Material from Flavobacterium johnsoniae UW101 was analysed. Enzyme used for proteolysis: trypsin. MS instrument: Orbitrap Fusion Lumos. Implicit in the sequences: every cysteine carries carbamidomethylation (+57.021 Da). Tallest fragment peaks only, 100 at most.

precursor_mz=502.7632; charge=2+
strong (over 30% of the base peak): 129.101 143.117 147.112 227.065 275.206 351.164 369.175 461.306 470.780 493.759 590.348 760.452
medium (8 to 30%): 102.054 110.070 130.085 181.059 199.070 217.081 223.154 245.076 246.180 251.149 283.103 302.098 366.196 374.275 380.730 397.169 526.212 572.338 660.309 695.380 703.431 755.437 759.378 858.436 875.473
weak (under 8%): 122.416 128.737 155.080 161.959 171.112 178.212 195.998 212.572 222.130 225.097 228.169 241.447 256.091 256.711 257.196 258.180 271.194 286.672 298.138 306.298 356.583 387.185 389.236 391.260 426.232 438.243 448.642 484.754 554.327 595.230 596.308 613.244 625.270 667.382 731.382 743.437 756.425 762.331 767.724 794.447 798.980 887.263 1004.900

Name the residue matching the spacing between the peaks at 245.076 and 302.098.
Gap: 57.022 | Match: glycine (G) | Residue mass: 57.021

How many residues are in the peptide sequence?
Peptide length = 9 residues.

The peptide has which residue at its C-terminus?
Lysine, written K.

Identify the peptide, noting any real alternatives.
EN(+0.98)GIESVKK 99%

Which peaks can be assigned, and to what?
590.348 (y(5)), 129.101 (y(1)-H2O), 493.759 (precursor-H2O++), 461.306 (y(4)), 147.112 (y(1)), 760.452 (y(7)), 227.065 (b(2)-H2O), 275.206 (y(2)), 143.117 (internal-GI-CO), 572.338 (y(5)-H2O), 130.085 (y(1)-NH3), 397.169 (b(4)-H2O), 245.076 (b(2)), 875.473 (y(8)), 102.054 (a(1)), 217.081 (a(2)), 380.730 (y(7)++), 703.431 (y(6)), 374.275 (y(3)), 302.098 (b(3)), 526.212 (b(5)-H2O), 257.196 (y(2)-H2O), 387.185 (internal-GIES), 171.112 (internal-GI), 228.169 (internal-VK), 438.243 (y(8)++), 258.180 (y(2)-NH3), 613.244 (b(6)-H2O), 286.672 (y(5)-H2O++)

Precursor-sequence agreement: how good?
Theoretical m/z 502.7666; mass error -6.7 ppm.

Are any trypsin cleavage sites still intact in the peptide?
1 skipped, after K8.

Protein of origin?
DUF1508 domain-containing protein (Fjoh_4207, A5FC54), residues 90 to 98.